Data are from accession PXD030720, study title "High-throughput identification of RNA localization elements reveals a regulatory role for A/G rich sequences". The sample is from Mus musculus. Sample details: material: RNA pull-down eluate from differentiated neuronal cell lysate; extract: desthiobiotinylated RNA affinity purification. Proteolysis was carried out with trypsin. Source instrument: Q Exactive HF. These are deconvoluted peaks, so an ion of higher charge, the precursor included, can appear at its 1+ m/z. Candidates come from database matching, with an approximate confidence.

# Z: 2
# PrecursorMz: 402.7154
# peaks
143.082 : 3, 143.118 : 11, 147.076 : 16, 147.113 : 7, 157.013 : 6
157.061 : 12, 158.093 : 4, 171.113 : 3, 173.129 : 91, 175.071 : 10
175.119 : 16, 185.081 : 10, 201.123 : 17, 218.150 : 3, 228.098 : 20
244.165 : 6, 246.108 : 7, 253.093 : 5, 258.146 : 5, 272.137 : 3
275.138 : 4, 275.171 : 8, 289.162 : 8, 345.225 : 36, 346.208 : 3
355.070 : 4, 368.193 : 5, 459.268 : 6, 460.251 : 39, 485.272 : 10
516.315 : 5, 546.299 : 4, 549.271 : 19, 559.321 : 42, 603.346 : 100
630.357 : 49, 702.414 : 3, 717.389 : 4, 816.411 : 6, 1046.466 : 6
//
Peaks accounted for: 175.119 [y1 +R] | 345.225 [y3 +GL] | 460.251 [y4 +D] | 559.321 [y5 +V] | 630.357 [y6 +A] | 717.389 [y7 +S] | 175.071 [b2 +SS] | 246.108 [b3 +A] | 158.093 [y1-17] | 157.061 [b2-18] | 228.098 [b3-18] | 147.076 [a2] | 143.118 [internal AV-28] | 171.113 [internal AV] | 258.146 [internal SAV]
Ranking:
1. SSAVDGLR - 99%
PTMs: none
Monoisotopic mass: 803.4137 Da
Precursor error: +3.1 ppm
Backbone bonds with an ion: 6 of 7
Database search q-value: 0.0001
Protein's organism: Mus musculus
Order not fixed by the main ion series: G6-L7